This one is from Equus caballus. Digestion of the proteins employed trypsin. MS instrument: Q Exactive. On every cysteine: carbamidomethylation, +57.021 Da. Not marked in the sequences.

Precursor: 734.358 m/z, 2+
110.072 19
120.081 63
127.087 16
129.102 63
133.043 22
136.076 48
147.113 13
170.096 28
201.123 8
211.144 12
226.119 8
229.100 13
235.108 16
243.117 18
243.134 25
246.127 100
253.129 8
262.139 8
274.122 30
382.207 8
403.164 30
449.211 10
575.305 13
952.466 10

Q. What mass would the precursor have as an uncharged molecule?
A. 1466.701 Da, found by subtracting 1.00728 from the m/z and multiplying the difference by 2.

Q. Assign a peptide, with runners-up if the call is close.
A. CLELFTELAEDK, probability 0.99

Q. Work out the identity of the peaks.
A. imm F at 120.081 | y1-H2O at 129.102 | a1 at 133.043 | y1 at 147.113 | internal LE at 243.134 | a2 at 246.127 | y2 at 262.139 | b2 at 274.122 | b3 at 403.164 | y5 at 575.305 | y8 at 952.466

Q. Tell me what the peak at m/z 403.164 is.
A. The ion b3 accounts for m/z 403.164: the first 3 residues (CLE), charge 1+.

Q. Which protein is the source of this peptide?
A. Heat shock protein HSP 90-alpha (HSP90AA1, Q9GKX7), residues 421 to 432 (not unique: other genes encoding it, 1).

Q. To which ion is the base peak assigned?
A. Identity of m/z 246.127: a2 - the first 2 residues (CL), charge 1+, minus CO.

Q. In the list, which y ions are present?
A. y1, y2, y5 and y8.